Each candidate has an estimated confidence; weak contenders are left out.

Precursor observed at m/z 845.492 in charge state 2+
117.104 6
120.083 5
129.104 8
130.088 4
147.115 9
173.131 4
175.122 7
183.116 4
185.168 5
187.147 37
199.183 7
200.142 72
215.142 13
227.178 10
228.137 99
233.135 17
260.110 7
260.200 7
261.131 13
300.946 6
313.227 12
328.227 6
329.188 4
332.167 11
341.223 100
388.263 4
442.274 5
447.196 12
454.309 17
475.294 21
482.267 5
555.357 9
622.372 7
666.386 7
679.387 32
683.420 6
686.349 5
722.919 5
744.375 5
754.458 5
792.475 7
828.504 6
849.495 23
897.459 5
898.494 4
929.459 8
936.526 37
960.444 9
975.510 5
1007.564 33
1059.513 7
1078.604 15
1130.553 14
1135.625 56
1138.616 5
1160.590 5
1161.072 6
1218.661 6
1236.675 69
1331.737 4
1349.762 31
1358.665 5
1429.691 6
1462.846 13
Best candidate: NILLTGAASGIGFSQLK
Confidence in the match: high
Not ruled out: none
Modifications: none
Calculated mass: 1688.9461 Da
Bond coverage: 14 of 16
Ion assignments: 120.083 F immonium | 129.104 y1-H2O+ | 130.088 y1-NH3+ | 147.115 y1+ | 187.147 int LT-CO | 199.183 int IL-CO | 200.142 a2+ | 215.142 int LT | 227.178 int IL | 228.137 b2+ | 260.200 y2+ | 313.227 a3+ | 328.227 int LLT | 329.188 int SQL | 341.223 b3+ | 388.263 y3+ | 454.309 b4+ | 475.294 y4+ | 555.357 b5+ | 666.386 b7-NH3+ | 679.387 y6+ | 683.420 b7+ | 722.919 y15-H2O++ | 754.458 b8+ | 792.475 y7+ | 849.495 y8+ | 936.526 y9+ | 1007.564 y10+ | 1078.604 y11+ | 1135.625 y12+ | 1218.661 y13-H2O+ | 1236.675 y13+ | 1349.762 y14+ | 1462.846 y15+
Likely interfering peptide: M(ox)LADIAVTDFDTFSK (2+), giving 261.131 b2+ | 332.167 b3+ | 447.196 b4+ | 482.267 y4+ | 960.444 y8+ | 1059.513 y9+ | 1130.553 y10+ | 1358.665 y12+

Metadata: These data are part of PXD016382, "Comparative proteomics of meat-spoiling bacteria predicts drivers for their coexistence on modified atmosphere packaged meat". Recorded for this sample: material: bacterial cells; medium: meat simulation medium; time: exponential growth phase. Digestion protease: trypsin. Precursors were fragmented using HCD; instrument: Q Exactive HF-X.